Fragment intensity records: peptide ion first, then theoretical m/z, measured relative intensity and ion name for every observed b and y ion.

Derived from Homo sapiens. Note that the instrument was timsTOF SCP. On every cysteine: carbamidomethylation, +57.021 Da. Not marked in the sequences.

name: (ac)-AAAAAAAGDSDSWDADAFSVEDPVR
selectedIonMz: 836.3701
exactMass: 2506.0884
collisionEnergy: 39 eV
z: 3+
mz_values: [398.203,256.129,540.278,801.410,714.378,469.241,327.166,371.240,1134.543,615.310,948.479,1373.560]
intensity_values: [100,63,60,55,53,51,50,42,28,27,27,5]
ion: ["b5+","b3+","b7+","y7+","y6+","b6+","b4+","y3+","y10+","y5+","y8+","b15+"]

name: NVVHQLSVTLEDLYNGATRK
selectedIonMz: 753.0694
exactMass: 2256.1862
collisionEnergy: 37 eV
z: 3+
mz_values: [461.759,610.835,519.272,546.314,450.246,783.910,489.772,904.481,668.349,978.537,405.217,840.452,389.714,809.426,439.248,691.389,313.187,646.363,475.299,640.336,778.421,740.394,532.320,1037.537,1091.621,578.305,973.010,1166.580,404.262,877.489,922.510,1022.545,1335.690]
intensity_values: [100,94,92,89,85,79,77,77,75,74,73,72,65,65,63,62,60,57,51,50,47,46,44,44,43,40,38,34,33,30,30,21,17]
ion: ["y8++","b11++","y9++","b10++","b4+","y14++","b9++","y16++","b12++","b9+","y7++","y15++","b7++","y7+","b8++","b6+","b3+","y6+","y4+","y11++","b7+","y13++","y5+","y9+","b10+","b5+","y17++","y10+","y3+","b8+","y8+","y18++","b12+"]

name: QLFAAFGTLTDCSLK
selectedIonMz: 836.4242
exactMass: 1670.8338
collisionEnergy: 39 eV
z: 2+
mz_values: [242.150,460.255,622.286,937.466,836.418,994.487,723.334,1212.593,836.430,531.293]
intensity_values: [100,60,56,54,46,43,29,25,23,8]
ion: ["b2+","b4+","y5+","y8+","y7+","y9+","y6+","y11+","b8+","b5+"]

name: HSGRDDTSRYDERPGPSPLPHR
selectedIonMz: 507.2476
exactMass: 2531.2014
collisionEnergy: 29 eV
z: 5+
mz_values: [409.231,645.777,312.178,621.839,706.399,506.731,557.317,619.367,668.275,679.352,860.474,522.315,710.298]
intensity_values: [100,23,22,22,22,21,15,15,14,14,8,6,2]
ion: ["y3+","b11++","y2+","y11++","y6+","b9++","y10++","y5+","b6+","y12++","y8+","y4+","b12++"]

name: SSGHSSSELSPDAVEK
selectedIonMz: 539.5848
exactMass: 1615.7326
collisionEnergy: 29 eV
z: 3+
mz_values: [658.341,759.290,745.373,373.190,329.674,630.248,480.207,375.224,369.152,446.261,543.216,872.374,561.288,456.184,858.457,959.406,721.842,380.149,1074.531]
intensity_values: [100,97,57,51,48,43,37,35,34,32,30,26,20,16,15,12,11,10,9]
ion: ["y6+","b8+","y7+","y7++","y6++","b7+","b10++","y3+","b4+","y4+","b6+","b9+","y5+","b5+","y8+","b10+","y14++","b8++","y10+"]

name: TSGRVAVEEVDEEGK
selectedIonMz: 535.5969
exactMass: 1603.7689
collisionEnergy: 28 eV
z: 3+
mz_values: [577.246,572.315,465.238,805.357,708.852,676.315,752.368,462.219,400.717,671.383,800.426,934.400,403.182,501.278,333.177,286.661,338.661,929.469,1272.607,467.704,1104.505,402.210,517.238,1028.537,1033.468]
intensity_values: [100,79,52,50,50,48,44,38,36,35,35,34,33,31,30,29,29,24,23,20,17,16,16,12,12]
ion: ["y5+","b6+","b9++","y7+","y13++","y6+","y14++","y4+","b8++","b7+","b8+","y8+","y7++","b5+","y3+","b6++","y6++","b9+","b12+","y8++","y10+","b4+","y9++","b10+","y9+"]

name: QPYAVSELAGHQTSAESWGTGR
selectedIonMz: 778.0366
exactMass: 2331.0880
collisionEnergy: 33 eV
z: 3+
mz_values: [887.411,972.464,722.832,396.685,526.244,577.285,658.803,663.321,687.313,779.374,1053.996,936.945,863.401,389.182,843.895,950.433,835.394,878.910,792.363,1016.505,1153.564,1179.539,1051.480,576.289,590.273,775.362,460.219,735.355,390.210,888.446]
intensity_values: [100,36,36,33,33,32,32,32,29,28,28,28,27,27,26,26,26,24,24,23,23,22,22,21,19,19,15,7,2,2]
ion: ["y17++","y19++","y14++","y7++","y10++","b11++","y12++","y6+","y13++","y15++","y20++","y18++","y8+","b3+","y16++","y9+","b16++","b17++","y7+","b10+","b11+","y11+","y10+","y5+","y11++","b7+","b4+","b14++","y4+","b8+"]

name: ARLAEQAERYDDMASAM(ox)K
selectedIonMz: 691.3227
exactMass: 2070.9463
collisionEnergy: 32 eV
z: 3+
mz_values: [513.278,452.217,766.329,702.300,524.210,335.188,922.911,1188.612,830.851,889.910,854.391,709.837,810.875,541.309,654.295,294.148,963.428,652.323,523.254,365.185,412.267]
intensity_values: [100,92,91,84,84,81,71,68,68,65,64,63,52,50,49,49,45,44,29,27,6]
ion: ["b9++","y4+","y13++","y12++","y9++","b6++","y16++","b10+","y14++","b16++","b15++","b12++","b14++","b5+","y6+","y2+","b17++","b11++","y5+","y3+","b4+"]

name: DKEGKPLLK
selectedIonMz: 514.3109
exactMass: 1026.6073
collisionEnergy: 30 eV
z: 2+
mz_values: [784.493,881.509,373.172,470.334,373.281,598.429,655.450,244.129,558.288]
intensity_values: [100,98,97,77,74,49,48,47,37]
ion: ["y7+","b8+","b3+","y4+","y3+","y5+","y6+","b2+","b5+"]

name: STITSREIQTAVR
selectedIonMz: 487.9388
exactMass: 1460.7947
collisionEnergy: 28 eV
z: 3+
mz_values: [580.823,637.365,530.299,687.889,446.272,816.457,403.219,574.331,486.783,888.479,345.224,646.352,559.296,687.415,775.394,388.201]
intensity_values: [100,68,29,29,27,22,18,16,14,11,10,9,9,8,8,8]
ion: ["y10++","y11++","y9++","y12++","y4+","y7+","b4+","y5+","y8++","b8+","y3+","b6+","b10++","y6+","b7+","b7++"]

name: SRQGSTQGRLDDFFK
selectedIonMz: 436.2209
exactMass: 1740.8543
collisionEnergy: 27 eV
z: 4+
mz_values: [429.220,499.259,516.253,441.250,563.288,294.181,258.630,617.300,372.199,613.812,671.304,784.388,556.277,244.140]
intensity_values: [100,89,88,66,62,56,51,48,41,40,32,30,30,22]
ion: ["b4+","y8++","b5+","y3+","y9++","y2+","b5++","b6+","b3+","y10++","y5+","y6+","y4+","b2+"]